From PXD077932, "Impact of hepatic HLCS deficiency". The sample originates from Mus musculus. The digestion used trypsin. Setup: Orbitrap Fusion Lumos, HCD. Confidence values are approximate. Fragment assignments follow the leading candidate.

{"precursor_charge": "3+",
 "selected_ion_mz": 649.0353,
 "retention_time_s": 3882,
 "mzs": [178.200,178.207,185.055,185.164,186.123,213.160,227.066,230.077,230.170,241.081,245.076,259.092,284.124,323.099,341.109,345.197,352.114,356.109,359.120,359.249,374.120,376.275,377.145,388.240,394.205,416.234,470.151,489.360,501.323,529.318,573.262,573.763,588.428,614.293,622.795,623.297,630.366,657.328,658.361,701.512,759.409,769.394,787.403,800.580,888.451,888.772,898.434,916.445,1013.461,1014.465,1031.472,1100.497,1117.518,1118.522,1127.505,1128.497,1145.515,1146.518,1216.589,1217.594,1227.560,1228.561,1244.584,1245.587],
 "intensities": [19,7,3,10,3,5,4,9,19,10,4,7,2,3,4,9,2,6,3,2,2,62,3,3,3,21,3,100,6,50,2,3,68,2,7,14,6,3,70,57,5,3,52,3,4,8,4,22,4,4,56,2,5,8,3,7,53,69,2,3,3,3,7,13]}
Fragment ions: 376.275 y1, 489.360 y2, 588.428 y3, 701.512 y4, 800.580 y5, 345.197 b1, 416.234 b2, 529.318 b3, 658.361 b4, 787.403 b5, 916.445 b6, 1031.472 b7, 1145.515 b8, 1244.584 b9, 359.249 y1-NH3, 769.394 b5-H2O, 898.434 b6-H2O, 1013.461 b7-H2O, 1127.505 b8-H2O, 1128.497 b8-NH3, 1227.560 b9-NH3, 388.240 a2, 501.323 a3, 630.366 a4, 759.409 a5, 888.451 a6, 1117.518 a8, 1216.589 a9, 185.164 internal-VL-CO, 213.160 internal-VL, 227.066 internal-ED-H2O, 230.077 internal-DN, 241.081 internal-EE-H2O, 245.076 internal-ED, 259.092 internal-EE, 341.109 internal-EDN-H2O, 356.109 internal-EED-H2O, 359.120 internal-EDN, 374.120 internal-EED, 230.170 whole tag, 1014.465 b7-H2O+i, 1146.518 b8+i, 1228.561 b9-NH3+i
Candidate sequences:
  (+229.16)-DALEEEDNVLVLK(+229.16) 99%
Chemical formula: C80[13C]8H147N17[15N]2O29
Theoretical neutral mass: 1944.0821 Da
Intensity explained: 88%
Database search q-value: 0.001
Specificity: one end was not made by the enzyme